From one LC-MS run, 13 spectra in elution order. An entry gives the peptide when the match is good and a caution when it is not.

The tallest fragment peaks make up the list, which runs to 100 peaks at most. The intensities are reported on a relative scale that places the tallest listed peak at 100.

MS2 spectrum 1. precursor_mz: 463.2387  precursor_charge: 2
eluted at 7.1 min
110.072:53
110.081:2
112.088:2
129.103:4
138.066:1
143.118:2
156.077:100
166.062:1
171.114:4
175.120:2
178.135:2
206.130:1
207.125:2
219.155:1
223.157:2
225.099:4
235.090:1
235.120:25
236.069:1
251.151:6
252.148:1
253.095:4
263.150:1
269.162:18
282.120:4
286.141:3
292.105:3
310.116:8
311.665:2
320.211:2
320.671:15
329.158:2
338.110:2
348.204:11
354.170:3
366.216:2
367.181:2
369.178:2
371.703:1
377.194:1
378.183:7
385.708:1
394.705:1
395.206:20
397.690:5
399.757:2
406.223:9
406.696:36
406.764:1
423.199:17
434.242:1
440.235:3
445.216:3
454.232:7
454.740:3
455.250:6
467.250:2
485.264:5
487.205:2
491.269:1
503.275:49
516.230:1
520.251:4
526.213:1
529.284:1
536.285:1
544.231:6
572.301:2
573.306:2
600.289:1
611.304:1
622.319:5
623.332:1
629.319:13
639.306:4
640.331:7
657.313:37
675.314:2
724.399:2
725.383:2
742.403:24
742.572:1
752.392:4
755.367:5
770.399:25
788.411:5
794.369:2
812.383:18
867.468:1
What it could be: {"IGDHPHIH": 0.99}
Calculated mass: 924.4566 Da
Precursor error: +6.7 ppm
Intensity explained: 84%
Cleavage: one end was not made by the enzyme
Peak identities: y1 156.077; y2 269.162; y3 406.223; y4 503.275; y5 640.331; y5++ 320.671; y6 755.367; y6++ 378.183; y7 812.383; y7++ 406.696; b2 171.114; b3 286.141; b4 423.199; b5 520.251; b6 657.313; b6++ 329.158; b7 770.399; y1-H2O 138.066; y2-H2O 251.151; y4-H2O 485.264; y6-H2O++ 369.178; y7-H2O 794.369; y7-H2O++ 397.690; b6-H2O 639.306; b7-H2O 752.392; a2 143.118; a4 395.206; a6 629.319; a7 742.403; parent-H2O++ 454.232; int. HP-CO 207.125; int. DH-CO 225.099; int. HP 235.120; int. DH 253.095; int. GDH 310.116; int. PHI 348.204; int. DHPH 487.205; immonium H 110.072

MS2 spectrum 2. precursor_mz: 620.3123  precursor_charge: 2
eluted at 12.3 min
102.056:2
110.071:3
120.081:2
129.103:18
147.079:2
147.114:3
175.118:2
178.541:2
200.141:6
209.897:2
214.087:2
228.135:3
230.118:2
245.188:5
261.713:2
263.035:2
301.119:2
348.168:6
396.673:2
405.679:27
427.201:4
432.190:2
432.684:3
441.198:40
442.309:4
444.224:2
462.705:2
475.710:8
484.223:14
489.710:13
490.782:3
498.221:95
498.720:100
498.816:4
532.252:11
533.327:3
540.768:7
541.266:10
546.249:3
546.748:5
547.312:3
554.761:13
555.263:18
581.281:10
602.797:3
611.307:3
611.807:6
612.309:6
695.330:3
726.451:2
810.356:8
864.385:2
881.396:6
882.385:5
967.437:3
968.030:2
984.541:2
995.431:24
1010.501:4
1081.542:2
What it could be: {"ASREHNDANIL": 0.99}
Calculated mass: 1238.6004 Da
Precursor error: +7.8 ppm
Intensity explained: 72%
Cleavage: one end was not made by the enzyme
Peak identities: y2 245.188; y9 1081.542; y9++ 541.266; b4 444.224; b5 581.281; b6 695.330; b6++ 348.168; b7 810.356; b7++ 405.679; b8 881.396; b8++ 441.198; b9 995.431; b9++ 498.221; b10++ 554.761; b4-NH3 427.201; b7-H2O++ 396.673; b8-H2O++ 432.190; b8-NH3++ 432.684; b9-NH3++ 489.710; b10-NH3++ 546.249; a9 967.437; parent-H2O++ 611.307; int. NI-CO 200.141; int. NI 228.135; immonium E 102.056; immonium H 110.071; b9++ 13C 498.720

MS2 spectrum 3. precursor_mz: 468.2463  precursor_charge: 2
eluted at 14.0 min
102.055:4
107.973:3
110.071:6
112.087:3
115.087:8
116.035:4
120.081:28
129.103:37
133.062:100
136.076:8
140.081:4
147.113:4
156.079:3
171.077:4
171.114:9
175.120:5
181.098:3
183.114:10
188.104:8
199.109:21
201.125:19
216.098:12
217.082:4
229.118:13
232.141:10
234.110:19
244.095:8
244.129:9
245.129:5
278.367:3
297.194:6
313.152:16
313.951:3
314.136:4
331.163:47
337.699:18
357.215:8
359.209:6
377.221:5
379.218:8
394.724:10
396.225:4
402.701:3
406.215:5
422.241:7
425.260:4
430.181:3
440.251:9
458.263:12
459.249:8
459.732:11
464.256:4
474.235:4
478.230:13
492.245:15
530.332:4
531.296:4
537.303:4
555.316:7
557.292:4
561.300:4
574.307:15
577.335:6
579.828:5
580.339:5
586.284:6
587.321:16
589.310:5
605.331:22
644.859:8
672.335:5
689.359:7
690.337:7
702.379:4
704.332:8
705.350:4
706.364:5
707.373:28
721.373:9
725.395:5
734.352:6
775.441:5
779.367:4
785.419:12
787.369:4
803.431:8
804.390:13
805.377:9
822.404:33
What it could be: {"LDKTFPTN": 0.99}
Calculated mass: 934.4760 Da
Precursor error: +2.2 ppm
Intensity explained: 62%
Cleavage: one end was not made by the enzyme
Peak identities: y1 133.062; y2 234.110; y3 331.163; y4 478.230; y6 707.373; y7 822.404; b2 229.118; b3 357.215; b4 458.263; b5 605.331; b6 702.379; b7 803.431; y1-NH3 116.035; y2-H2O 216.098; y2-NH3 217.082; y3-H2O 313.152; y3-NH3 314.136; y6-H2O 689.359; y7-H2O 804.390; y7-NH3 805.377; y7-H2O++ 402.701; b4-H2O 440.251; b5-H2O 587.321; b7-H2O 785.419; a2 201.125; a5 577.335; a7 775.441; parent-NH3++ 459.732; int. PT-CO 171.114; int. PT-H2O 181.098; int. PT 199.109; int. DK 244.129; int. FP 245.129; int. KTF-H2O 359.209; int. KTF 377.221; int. DKTF 492.245; immonium F 120.081

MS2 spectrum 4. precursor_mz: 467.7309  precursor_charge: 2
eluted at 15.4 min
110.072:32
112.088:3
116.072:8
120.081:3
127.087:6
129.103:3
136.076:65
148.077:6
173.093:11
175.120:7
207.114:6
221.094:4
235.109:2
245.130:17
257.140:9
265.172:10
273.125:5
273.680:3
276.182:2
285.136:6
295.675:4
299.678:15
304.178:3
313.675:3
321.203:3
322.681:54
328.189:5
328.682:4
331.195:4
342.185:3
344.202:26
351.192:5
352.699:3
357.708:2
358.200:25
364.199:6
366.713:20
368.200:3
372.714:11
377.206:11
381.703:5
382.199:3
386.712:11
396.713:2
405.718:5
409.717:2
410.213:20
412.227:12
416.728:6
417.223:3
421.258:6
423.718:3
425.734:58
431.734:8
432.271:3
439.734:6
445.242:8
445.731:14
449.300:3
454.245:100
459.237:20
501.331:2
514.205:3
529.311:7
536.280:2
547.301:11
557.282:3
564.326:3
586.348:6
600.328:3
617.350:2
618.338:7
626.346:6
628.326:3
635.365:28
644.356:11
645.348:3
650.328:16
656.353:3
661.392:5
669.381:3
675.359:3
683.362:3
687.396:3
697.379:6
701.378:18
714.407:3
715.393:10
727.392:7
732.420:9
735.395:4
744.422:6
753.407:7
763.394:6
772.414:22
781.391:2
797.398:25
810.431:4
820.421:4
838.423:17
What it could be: {"HFNDFVR": 0.70, "none of these": 0.30}
Peak identities: y1 175.120; y3 421.258; y4 536.280; y5 650.328; y6 797.398; b2 285.136; b4 514.205; a2 257.140; immonium H 110.072; immonium R-NH3 112.088; immonium F 120.081

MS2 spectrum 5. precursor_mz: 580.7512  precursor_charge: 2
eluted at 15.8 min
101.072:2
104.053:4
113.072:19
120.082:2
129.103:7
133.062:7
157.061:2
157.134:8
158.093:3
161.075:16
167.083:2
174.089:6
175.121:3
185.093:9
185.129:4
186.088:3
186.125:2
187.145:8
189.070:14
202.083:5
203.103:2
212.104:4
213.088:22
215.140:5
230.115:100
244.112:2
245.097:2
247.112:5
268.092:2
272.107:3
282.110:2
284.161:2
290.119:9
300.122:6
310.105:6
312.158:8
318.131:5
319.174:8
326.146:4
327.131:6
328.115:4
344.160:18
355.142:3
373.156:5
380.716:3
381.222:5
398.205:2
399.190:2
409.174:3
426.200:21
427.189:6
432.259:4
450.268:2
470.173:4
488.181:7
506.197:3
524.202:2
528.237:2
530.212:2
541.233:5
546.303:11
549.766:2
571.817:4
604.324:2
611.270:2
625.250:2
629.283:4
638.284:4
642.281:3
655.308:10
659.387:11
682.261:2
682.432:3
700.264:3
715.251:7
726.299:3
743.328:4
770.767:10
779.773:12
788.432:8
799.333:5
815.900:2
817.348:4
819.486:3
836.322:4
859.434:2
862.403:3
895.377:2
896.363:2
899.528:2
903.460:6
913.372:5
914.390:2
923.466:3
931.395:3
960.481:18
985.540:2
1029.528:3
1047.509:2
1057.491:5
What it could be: {"GMTTDPDVNPN": 0.99}
Calculated mass: 1159.4816 Da
Precursor error: +5.4 ppm
Intensity explained: 52%
Cleavage: one end was not made by the enzyme
Peak identities: y1 133.062; y2 230.115; y3 344.160; y6 655.308; b2 189.070; b3 290.119; b5 506.197; b8 817.348; b9 931.395; y2-H2O 212.104; y2-NH3 213.088; y3-H2O 326.146; y3-NH3 327.131; y4-NH3 426.200; y5-NH3 541.233; y6-NH3 638.284; b3-H2O 272.107; b4-H2O 373.156; b5-H2O 488.181; b7-H2O 700.264; b8-H2O 799.333; b9-H2O 913.372; a2 161.075; int. TT-H2O 185.093; int. TT 203.103; int. TTD-H2O 300.122; int. PDV 312.158; int. TTD 318.131; int. DPD 328.115; int. DPDV 427.189; immonium M 104.053

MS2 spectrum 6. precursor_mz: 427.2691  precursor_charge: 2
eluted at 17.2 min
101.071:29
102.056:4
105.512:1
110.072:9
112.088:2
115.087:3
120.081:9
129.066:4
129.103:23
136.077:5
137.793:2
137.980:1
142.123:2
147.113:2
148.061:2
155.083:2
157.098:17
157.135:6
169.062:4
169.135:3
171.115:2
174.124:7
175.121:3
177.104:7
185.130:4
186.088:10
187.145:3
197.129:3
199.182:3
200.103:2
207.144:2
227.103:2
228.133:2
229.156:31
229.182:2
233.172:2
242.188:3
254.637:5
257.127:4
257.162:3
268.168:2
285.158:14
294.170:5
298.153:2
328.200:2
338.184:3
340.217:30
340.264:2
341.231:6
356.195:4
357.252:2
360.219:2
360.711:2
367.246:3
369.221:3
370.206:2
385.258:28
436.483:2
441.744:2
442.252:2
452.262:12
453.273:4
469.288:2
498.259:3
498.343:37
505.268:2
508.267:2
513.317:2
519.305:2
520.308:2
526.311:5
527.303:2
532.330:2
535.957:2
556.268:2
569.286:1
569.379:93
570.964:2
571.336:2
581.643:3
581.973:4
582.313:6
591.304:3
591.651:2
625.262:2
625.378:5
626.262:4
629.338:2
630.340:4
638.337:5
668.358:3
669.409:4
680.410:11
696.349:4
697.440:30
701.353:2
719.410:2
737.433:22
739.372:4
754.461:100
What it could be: {"VGQAIRPL": 0.99}
Calculated mass: 852.5181 Da
Precursor error: +6.4 ppm
Intensity explained: 66%
Cleavage: one end was not made by the enzyme
Peak identities: y2 229.156; y3 385.258; y4 498.343; y5 569.379; y6 697.440; y7 754.461; b2 157.098; b3 285.158; b4 356.195; b6 625.378; y3-H2O 367.246; y6-NH3 680.410; y7-NH3 737.433; y7-NH3++ 369.221; b4-H2O 338.184; a2 129.103; a3 257.162; a4 328.200; int. AI-CO 157.135; int. AI 185.130; int. GQ 186.088; int. QA 200.103; int. GQA 257.127; int. AIR 341.231; int. QAIR 469.288; immonium Q 101.071; immonium R-NH3 112.088

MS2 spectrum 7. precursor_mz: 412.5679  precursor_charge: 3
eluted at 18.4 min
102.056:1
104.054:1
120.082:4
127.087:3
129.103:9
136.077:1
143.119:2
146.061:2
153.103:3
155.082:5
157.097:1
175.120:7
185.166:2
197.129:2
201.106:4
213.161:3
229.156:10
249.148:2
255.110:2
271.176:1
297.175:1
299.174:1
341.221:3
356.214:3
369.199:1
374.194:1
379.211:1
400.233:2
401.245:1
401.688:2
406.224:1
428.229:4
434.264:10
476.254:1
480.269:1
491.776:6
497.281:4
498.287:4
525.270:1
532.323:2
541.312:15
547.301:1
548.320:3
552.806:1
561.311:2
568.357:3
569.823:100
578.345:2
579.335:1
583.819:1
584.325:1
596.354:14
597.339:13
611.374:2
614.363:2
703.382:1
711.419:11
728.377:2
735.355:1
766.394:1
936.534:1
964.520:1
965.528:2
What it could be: {"PGVDRPPTQLR": 0.99}
Calculated mass: 1234.6782 Da
Precursor error: +3.0 ppm
Intensity explained: 70%
Cleavage: one end was not made by the enzyme
Peak identities: y1 175.120; y5 614.363; y6 711.419; y6++ 356.214; y7++ 434.264; y8++ 491.776; y9++ 541.312; y10++ 569.823; b2 155.082; y2-NH3 271.176; y5-H2O 596.354; y5-NH3 597.339; y5-NH3++ 299.174; y8-NH3 965.528; y10-NH3++ 561.311; a2 127.087; int. GV-CO 129.103; int. GV 157.097; int. GVDR 428.229

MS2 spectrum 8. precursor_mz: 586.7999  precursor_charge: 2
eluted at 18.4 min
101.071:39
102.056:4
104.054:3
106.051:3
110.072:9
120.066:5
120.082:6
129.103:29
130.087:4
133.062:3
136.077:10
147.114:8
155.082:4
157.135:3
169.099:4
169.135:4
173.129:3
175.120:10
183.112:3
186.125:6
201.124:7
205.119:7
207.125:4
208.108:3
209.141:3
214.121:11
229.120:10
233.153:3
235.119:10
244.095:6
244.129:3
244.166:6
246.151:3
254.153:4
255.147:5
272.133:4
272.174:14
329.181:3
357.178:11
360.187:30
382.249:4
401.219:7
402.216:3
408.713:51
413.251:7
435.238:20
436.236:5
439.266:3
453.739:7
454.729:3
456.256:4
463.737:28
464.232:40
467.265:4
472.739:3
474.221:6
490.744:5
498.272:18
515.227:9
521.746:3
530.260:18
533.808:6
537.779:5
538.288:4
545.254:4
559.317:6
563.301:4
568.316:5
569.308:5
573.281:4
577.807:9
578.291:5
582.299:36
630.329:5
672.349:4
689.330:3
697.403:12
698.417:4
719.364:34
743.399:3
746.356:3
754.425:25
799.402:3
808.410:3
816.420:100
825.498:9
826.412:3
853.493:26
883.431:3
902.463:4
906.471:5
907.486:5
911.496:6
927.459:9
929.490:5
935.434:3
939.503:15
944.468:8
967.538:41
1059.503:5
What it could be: {"LDQPHFYPR": 0.99}
Calculated mass: 1171.5774 Da
Precursor error: +6.7 ppm
Intensity explained: 53%
Cleavage: one end was not made by the enzyme
Peak identities: y1 175.120; y2 272.174; y3 435.238; y4 582.299; y5 719.364; y5++ 360.187; y6 816.420; y6++ 408.713; y7 944.468; y7++ 472.739; y8 1059.503; y8++ 530.260; b2 229.120; b3 357.178; y2-NH3 255.147; y6-NH3 799.402; y7-NH3 927.459; y7-NH3++ 464.232; y8-NH3++ 521.746; b5-H2O 573.281; b8-H2O++ 490.744; a2 201.124; a3 329.181; parent-NH3++ 578.291; int. PH-CO 207.125; int. PH 235.119; int. DQ 244.095; int. PHFY 545.254; immonium Q 101.071; immonium H 110.072; immonium F 120.082; immonium Y 136.077

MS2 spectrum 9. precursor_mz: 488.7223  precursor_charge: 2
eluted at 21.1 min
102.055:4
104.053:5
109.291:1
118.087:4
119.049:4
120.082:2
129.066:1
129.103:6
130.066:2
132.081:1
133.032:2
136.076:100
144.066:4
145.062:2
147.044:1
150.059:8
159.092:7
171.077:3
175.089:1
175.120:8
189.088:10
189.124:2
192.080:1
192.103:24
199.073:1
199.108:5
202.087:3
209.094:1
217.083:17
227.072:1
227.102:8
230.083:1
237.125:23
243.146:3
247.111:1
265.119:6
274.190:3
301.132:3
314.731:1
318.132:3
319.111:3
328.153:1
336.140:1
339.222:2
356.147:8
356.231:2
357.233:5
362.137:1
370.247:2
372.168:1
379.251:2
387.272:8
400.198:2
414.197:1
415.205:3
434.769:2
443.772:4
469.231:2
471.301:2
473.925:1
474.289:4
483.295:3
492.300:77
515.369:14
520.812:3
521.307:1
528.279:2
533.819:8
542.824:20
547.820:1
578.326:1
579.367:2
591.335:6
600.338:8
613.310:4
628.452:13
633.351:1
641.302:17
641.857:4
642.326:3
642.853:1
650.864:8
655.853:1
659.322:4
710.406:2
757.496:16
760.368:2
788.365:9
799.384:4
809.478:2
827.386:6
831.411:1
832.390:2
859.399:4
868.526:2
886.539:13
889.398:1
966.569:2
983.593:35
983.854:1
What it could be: {"SGNRPEWM": 0.45, "none of these": 0.55}
Peak identities: y1 150.059; y2 336.140; y6 832.390; y7 889.398; b2 145.062; b4 415.205; b6 641.302; b7 827.386; b7++ 414.197; y2-H2O 318.132; a6 613.310; a7 799.384; immonium E 102.055; immonium M 104.053; immonium W 159.092

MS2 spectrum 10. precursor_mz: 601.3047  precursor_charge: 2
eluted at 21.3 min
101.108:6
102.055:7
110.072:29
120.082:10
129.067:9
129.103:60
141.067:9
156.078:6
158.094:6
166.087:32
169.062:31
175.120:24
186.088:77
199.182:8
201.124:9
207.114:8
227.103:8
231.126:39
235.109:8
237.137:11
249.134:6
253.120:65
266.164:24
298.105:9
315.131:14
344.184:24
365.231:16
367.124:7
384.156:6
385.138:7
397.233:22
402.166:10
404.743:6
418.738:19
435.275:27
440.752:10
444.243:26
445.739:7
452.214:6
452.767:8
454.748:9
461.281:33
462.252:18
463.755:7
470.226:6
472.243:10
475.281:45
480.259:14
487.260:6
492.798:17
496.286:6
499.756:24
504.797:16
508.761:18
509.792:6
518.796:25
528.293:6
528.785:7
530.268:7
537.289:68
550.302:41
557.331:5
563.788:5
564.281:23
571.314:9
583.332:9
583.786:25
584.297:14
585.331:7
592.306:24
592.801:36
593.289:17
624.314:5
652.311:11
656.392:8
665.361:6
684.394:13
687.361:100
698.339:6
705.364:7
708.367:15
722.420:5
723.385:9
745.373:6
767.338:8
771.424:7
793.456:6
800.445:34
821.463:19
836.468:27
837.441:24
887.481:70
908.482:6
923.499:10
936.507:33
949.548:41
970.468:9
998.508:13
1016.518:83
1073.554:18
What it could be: {"GQESLHDFIR": 0.99}
Calculated mass: 1200.5887 Da
Precursor error: +5.1 ppm
Intensity explained: 41%
Cleavage: one end was not made by the enzyme
Peak identities: y1 175.120; y3 435.275; y4 550.302; y5 687.361; y5++ 344.184; y6 800.445; y7 887.481; y7++ 444.243; y8 1016.518; y8++ 508.761; b2 186.088; b3 315.131; b4 402.166; b6 652.311; b7 767.338; y8-H2O 998.508; y8-H2O++ 499.756; y9-H2O++ 563.788; y9-NH3++ 564.281; b2-NH3 169.062; b3-NH3 298.105; b4-H2O 384.156; b4-NH3 385.138; a2 158.094; a6 624.314; parent-H2O++ 592.306; int. SL 201.124; immonium E 102.055; immonium H 110.072; immonium F 120.082

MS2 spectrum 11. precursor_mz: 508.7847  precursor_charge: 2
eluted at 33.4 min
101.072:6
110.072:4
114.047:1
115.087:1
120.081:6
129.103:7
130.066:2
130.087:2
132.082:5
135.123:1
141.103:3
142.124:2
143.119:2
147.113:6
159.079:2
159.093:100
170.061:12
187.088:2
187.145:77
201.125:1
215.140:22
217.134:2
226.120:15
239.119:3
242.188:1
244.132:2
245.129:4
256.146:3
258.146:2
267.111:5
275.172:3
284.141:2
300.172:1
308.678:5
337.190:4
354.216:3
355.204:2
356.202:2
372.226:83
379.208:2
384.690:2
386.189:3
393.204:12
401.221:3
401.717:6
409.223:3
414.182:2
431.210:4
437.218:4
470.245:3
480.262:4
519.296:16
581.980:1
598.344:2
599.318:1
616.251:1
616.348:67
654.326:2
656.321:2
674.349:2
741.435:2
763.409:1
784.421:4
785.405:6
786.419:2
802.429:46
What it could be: {"TLWPFPQK": 0.99}
Calculated mass: 1015.5491 Da
Precursor error: +5.6 ppm
Intensity explained: 86%
Cleavage: one end was not made by the enzyme
Peak identities: y1 147.113; y2 275.172; y3 372.226; y4 519.296; y5 616.348; y5++ 308.678; y6 802.429; y6++ 401.717; b2 215.140; b3 401.221; y1-H2O 129.103; y1-NH3 130.087; y2-NH3 258.146; y3-H2O 354.216; y3-NH3 355.204; y5-NH3 599.318; y6-NH3 785.405; y6-NH3++ 393.204; b4-H2O 480.262; a2 187.145; int. PF-CO 217.134; int. PQ 226.120; int. PF 245.129; int. WP-CO 256.146; int. WP 284.141; int. LW 300.172; int. WPF 431.210; int. PFPQ 470.245; immonium Q 101.072; immonium F 120.081; immonium W 159.093

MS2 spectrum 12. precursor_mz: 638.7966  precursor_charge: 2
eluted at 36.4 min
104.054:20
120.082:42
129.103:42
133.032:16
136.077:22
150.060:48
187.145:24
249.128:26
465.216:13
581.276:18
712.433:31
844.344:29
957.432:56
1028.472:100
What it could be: {"GGWFHSGDLAVM": 0.90}
Calculated mass: 1275.5706 Da
Precursor error: +6.3 ppm
Intensity explained: 66%
Cleavage: one end was not made by the enzyme
Peak identities: y1 150.060; y2 249.128; b8 844.344; b9 957.432; b10 1028.472; immonium M 104.054; immonium F 120.082

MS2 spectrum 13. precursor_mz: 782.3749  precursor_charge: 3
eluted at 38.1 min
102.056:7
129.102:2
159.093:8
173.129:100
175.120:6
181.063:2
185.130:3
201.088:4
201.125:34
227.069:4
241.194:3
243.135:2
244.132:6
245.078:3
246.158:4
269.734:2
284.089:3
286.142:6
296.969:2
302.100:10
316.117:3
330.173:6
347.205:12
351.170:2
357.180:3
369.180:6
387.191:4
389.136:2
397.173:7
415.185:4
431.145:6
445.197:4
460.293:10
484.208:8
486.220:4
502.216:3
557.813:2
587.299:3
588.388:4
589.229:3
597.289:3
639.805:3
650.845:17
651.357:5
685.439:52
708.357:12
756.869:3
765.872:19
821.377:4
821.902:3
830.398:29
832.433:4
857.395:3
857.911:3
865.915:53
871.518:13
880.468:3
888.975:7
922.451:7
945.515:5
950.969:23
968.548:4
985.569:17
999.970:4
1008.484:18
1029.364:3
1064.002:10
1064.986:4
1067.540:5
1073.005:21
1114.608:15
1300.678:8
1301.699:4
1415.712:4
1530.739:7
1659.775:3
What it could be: {"SIEDGLAEDDWENWPKLTAR": 0.99}
Calculated mass: 2344.0972 Da
Precursor error: +2.4 ppm
Intensity explained: 86%
Cleavage: one end was not made by the enzyme
Peak identities: y1 175.120; y2 246.158; y3 347.205; y4 460.293; y5 588.388; y6 685.439; y7 871.518; y8 985.569; y9 1114.608; y9++ 557.813; y10 1300.678; y10++ 650.845; y11 1415.712; y11++ 708.357; y12 1530.739; y12++ 765.872; y13 1659.775; y13++ 830.398; y14++ 865.915; y15++ 922.451; y16++ 950.969; y17++ 1008.484; y18++ 1073.005; b2 201.125; b4 445.197; b5 502.216; b17++ 999.970; y3-NH3 330.173; y8-NH3 968.548; y12-H2O++ 756.869; y13-H2O++ 821.377; y14-NH3++ 857.395; y18-H2O++ 1064.002; b5-H2O 484.208; b6-H2O 597.289; a2 173.129; int. LA 185.130; int. AE 201.088; int. ED-H2O 227.069; int. IE 243.135; int. ED 245.078; int. EDG-H2O 284.089; int. DGL 286.142; int. EDG 302.100; int. AED 316.117; int. DGLA 357.180; int. IEDG 415.185; int. AEDD 431.145; immonium E 102.056; immonium W 159.093

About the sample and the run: Sample organism: Desulfofundulus sp. TPOSR. Conditions of this sample: strain: TPOSR (DSM 110707); genome: GCF_011393055.1; material: cells; time: mid-exponential phase. Proteins were cut into peptides with trypsin. Instrument = Orbitrap Exploris 480; fragmentation = HCD.